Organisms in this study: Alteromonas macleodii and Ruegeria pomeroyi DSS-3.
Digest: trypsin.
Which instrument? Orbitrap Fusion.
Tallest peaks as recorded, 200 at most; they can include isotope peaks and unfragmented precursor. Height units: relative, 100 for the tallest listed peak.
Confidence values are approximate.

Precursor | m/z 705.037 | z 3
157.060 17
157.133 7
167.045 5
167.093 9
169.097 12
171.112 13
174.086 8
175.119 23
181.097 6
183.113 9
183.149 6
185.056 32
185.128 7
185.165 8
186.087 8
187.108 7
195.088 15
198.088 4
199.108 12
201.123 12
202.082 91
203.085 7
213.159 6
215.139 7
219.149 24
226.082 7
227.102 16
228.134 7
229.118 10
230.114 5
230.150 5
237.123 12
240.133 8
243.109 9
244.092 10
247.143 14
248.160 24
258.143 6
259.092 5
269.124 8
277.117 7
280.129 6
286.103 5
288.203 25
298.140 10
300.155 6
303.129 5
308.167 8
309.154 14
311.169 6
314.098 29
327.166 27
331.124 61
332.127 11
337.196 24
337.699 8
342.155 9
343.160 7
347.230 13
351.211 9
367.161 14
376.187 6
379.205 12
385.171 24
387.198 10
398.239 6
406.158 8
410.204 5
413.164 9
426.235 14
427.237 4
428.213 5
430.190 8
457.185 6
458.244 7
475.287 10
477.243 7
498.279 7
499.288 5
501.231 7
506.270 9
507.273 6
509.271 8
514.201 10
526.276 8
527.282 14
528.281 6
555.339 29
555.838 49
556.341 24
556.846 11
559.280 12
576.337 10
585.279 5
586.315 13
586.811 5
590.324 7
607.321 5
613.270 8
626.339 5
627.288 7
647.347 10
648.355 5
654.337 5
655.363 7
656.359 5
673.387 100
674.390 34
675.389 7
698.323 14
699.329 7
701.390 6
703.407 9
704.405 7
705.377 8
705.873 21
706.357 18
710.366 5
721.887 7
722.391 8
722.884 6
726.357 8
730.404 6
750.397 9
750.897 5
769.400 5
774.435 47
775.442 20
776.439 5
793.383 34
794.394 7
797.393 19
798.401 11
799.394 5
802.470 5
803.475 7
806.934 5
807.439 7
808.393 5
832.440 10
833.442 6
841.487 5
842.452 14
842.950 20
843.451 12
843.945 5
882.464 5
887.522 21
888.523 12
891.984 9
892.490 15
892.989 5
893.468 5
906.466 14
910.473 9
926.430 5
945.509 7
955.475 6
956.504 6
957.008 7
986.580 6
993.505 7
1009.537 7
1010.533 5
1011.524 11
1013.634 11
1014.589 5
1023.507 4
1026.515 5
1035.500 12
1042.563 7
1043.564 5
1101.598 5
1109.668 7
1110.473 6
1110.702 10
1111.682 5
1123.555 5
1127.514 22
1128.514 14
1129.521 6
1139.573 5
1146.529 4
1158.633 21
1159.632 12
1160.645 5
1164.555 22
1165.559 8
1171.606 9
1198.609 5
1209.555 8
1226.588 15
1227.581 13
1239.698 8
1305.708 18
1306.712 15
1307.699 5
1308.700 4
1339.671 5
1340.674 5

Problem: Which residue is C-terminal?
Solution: K, that is, lysine.

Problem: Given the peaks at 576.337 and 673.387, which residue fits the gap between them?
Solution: Between the peaks lies a gap of 97.050, matching proline (P), for which the residue mass is 97.053.

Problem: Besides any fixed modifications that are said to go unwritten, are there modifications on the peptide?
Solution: No modifications to list.

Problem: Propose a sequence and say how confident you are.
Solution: SNEVALGHFGDVLTPTQVTK (secure)

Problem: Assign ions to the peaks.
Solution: {"157.13": "internal AL-CO", "167.09": "internal GH-CO", "171.11": "internal VA", "174.09": "a2", "181.10": "internal TP-H2O", "183.11": "internal VT-H2O", "185.06": "b2-NH3", "185.13": "internal AL", "185.17": "internal VL-CO", "195.09": "internal GH", "199.11": "internal TP", "201.12": "internal VT", "202.08": "b2", "203.09": "b2 isotope", "213.16": "internal VL", "215.14": "internal LT", "226.08": "internal NE-H2O", "228.13": "internal QV", "229.12": "internal EV", "230.11": "internal TQ", "230.15": "y2-H2O", "244.09": "internal NE", "248.16": "y2", "300.16": "internal EVA", "303.13": "a3", "309.15": "internal PTQ-H2O", "314.10": "b3-NH3", "327.17": "internal PTQ", "331.12": "b3", "332.13": "b3 isotope", "337.20": "y6++", "337.70": "y6++ isotope", "342.16": "internal GHF", "343.16": "internal NEV", "347.23": "y3", "379.21": "y7-NH3++", "413.16": "b4-NH3", "426.24": "internal PTQV", "427.24": "internal PTQV isotope", "428.21": "internal TPTQ", "430.19": "b4", "457.19": "internal HFGD", "475.29": "y4", "501.23": "b5", "527.28": "internal PTQVT", "528.28": "internal PTQVT isotope", "576.34": "y5", "673.39": "y6", "674.39": "y6 isotope", "675.39": "y6 2nd isotope", "721.89": "y13++", "722.39": "y13++ isotope", "750.40": "y14++", "750.90": "y14++ isotope", "774.44": "y7", "775.44": "y7 isotope", "776.44": "y7 2nd isotope", "806.93": "y15++", "807.44": "y15++ isotope", "808.39": "b8", "842.45": "y16++", "842.95": "y16++ isotope", "843.45": "y16++ 2nd isotope", "843.95": "y16++ 3rd isotope", "887.52": "y8", "888.52": "y8 isotope", "891.98": "y17++", "892.49": "y17++ isotope", "892.99": "y17++ 2nd isotope", "955.48": "b9", "956.50": "y18++", "957.01": "y18++ isotope", "986.58": "y9", "1110.47": "b11-NH3", "1127.51": "b11", "1128.51": "b11 isotope", "1129.52": "b11 2nd isotope", "1158.63": "y11", "1159.63": "y11 isotope", "1160.65": "y11 2nd isotope", "1209.56": "b12-NH3", "1226.59": "b12", "1227.58": "b12 isotope", "1305.71": "y12", "1306.71": "y12 isotope", "1339.67": "b13", "1340.67": "b13 isotope"}
Probably co-isolated: VFEELSFTAPDR [z=2] - y1 175.12, b2 247.14, b3 376.19, y3 387.20, y5 559.28, y6 706.36, y7 793.38, y8 906.47, y10 1164.56